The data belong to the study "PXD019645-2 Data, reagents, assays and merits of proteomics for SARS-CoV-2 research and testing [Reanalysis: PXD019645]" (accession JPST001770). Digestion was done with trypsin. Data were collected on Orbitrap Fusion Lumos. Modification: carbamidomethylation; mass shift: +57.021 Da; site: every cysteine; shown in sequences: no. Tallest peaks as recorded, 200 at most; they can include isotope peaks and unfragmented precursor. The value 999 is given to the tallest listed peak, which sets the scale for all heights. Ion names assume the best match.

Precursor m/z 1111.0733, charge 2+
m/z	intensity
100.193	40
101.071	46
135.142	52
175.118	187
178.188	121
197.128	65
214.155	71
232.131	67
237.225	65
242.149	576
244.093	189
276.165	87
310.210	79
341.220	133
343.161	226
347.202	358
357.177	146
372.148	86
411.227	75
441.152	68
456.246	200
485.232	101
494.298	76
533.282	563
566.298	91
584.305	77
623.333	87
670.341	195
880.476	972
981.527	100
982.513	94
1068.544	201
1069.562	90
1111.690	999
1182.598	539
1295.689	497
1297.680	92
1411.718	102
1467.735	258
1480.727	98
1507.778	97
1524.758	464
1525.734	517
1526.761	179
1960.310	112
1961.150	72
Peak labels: a(2) = 101.071; y(1) = 175.118; a(3) = 214.155; b(3) = 242.149; DQ internal = 244.093; y(2) = 276.165; b(4) = 341.220; VDQ internal = 343.161; y(3) = 347.202; DQL internal = 357.177; b(5) = 456.246; y(4) = 533.282; b(6)-H2O = 566.298; b(6) = 584.305; y(5) = 670.341; y(7) = 880.476; y(8) = 981.527; y(9) = 1068.544; y(10) = 1182.598; y(11) = 1295.689; y(13) = 1467.735; y(14) = 1524.758
Match: GAIVDQLGGDLNSTPLHWATR (confident, 99%)
Modifications: none | Chemical formula: C97H153N29O31 | Calculated mass: 2220.1287 Da | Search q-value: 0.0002 | Measured neutral mass: 2220.132 Da | Residues whose order the peaks leave open: G1-I3, G9-D10, P15-L16